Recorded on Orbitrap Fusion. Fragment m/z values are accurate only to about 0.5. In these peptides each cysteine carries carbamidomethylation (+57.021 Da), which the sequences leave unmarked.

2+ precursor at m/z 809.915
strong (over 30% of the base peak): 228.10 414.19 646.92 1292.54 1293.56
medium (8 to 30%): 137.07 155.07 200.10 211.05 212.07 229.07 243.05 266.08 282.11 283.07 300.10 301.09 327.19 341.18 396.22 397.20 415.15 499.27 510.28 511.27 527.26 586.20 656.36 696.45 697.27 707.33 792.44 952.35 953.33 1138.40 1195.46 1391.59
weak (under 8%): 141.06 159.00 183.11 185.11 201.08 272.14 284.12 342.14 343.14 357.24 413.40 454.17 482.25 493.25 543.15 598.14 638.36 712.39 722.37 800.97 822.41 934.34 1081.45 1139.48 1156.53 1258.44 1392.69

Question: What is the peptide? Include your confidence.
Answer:
- VQVPNMQDK[Label:13C(6)15N(2)]TEWK[Label:13C(6)15N(2)] - 0.99

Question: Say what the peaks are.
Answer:
228.10,b2
1292.54,y10
646.92,y10++
1293.56,y10 13C
510.28,a5
211.05,b2-NH3
137.07,y1-H2O
341.18,y2
396.22,a4
200.10,a2
707.33,y5
696.45,y11++
1391.59,y11
327.19,b3
155.07,y1
1195.46,y9
598.14,y9++
159.00,Imm-W
1081.45,y8
800.97,parent-H2O++
1392.69,y11 13C
822.41,y6

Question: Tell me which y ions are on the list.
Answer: y1, y2, y5, y6, y8, y9, y10 and y11.